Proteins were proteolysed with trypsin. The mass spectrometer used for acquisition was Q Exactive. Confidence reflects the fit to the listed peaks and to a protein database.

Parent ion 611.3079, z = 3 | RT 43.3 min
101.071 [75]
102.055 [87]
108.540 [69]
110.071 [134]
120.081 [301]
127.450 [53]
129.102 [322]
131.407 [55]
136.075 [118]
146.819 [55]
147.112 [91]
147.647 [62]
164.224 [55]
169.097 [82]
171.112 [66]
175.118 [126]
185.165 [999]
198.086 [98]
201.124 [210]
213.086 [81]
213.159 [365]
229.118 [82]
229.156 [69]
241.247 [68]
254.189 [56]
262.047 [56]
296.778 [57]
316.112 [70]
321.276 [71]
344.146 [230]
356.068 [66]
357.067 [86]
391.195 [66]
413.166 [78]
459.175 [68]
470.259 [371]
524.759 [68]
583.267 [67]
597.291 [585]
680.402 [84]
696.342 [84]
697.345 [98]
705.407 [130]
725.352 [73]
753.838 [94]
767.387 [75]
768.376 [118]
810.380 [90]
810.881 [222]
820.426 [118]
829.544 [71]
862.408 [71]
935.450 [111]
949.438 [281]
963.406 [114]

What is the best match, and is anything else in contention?
VLIDDLDVSHQPMHGR, probability 0.99

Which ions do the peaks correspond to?
175.118 y1
597.291 y5
725.352 y6
862.408 y7
949.438 y8
524.759 y9^2
753.838 y13^2
810.380 y14^2
213.159 b2
185.165 a2
344.146 internal IDD
101.071 imm Q
110.071 imm H

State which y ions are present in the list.
y1, y5, y6, y7, y8, y9, y13 and y14.